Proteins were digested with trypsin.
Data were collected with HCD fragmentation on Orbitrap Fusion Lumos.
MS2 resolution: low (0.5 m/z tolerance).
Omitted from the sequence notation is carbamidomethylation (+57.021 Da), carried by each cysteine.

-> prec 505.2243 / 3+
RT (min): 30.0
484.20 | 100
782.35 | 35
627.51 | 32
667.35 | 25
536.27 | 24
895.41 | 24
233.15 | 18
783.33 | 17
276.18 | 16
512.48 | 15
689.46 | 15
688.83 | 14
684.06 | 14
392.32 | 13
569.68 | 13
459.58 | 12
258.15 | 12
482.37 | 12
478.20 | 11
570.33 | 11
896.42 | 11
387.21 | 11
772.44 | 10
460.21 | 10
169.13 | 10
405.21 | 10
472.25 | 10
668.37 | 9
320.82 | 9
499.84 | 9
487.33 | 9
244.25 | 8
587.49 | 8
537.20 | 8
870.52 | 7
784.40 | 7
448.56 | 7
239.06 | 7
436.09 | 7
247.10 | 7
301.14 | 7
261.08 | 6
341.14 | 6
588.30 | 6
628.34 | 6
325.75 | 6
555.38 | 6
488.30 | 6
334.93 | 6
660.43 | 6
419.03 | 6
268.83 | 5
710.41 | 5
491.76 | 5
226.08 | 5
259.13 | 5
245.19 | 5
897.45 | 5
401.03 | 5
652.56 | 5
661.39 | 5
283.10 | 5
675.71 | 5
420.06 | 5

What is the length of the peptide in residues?
A total of 12 residues.

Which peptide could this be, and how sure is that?
- M[+15.9949]LDDKLDMMEEK (99%)

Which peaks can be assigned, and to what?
{"y6": 782.35, "y10++": 627.51, "y5": 667.35, "y4": 536.27, "y7": 895.41, "a2": 233.15, "y6 isotope": 783.33, "y2": 276.18, "y8++": 512.48, "y11++": 684.06, "y9++": 569.68, "y2-H2O": 258.15, "y7 isotope": 896.42, "y3-H2O": 387.21, "y3": 405.21, "y5 isotope": 668.37, "y4 isotope": 537.20, "b2": 261.08, "b9++": 555.38}

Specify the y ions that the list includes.
y2, y3, y4, y5, y6, y7, y8, y9, y10 and y11.